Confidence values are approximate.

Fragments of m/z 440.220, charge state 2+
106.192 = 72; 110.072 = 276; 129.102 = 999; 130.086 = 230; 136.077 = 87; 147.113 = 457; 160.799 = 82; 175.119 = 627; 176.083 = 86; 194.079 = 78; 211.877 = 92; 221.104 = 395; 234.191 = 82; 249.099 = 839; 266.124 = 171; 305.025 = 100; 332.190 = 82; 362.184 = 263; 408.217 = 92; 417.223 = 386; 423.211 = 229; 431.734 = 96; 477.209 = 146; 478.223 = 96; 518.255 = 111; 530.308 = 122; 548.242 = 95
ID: [Gln->pyro-Glu]-QHLDAANK - almost certain, 98%
Chemical formula: C37H58N12O13
Matched intensity: 61%
Bond coverage: 5 of 7
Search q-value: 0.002
From protein: Flagellum-specific ATP synthase (fliI, P23445)
Observed mass: 878.425 Da
Stretches of unproven order: Q1-H2, A6-N7
Interpreted peaks: y1 at 147.113; y3 at 332.190; y5 at 518.255; b2 at 249.099; b3 at 362.184; b4 at 477.209; b5 at 548.242; y1-18 at 129.102; y1-17 at 130.086; a2 at 221.104; imm H at 110.072

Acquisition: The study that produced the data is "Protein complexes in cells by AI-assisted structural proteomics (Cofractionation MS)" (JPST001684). The sample was sourced from Bacillus subtilis subsp. subtilis str. 168. Recorded for this sample: strain: 168. Proteins were subjected to digestion with trypsin. The peptides were measured on Q Exactive.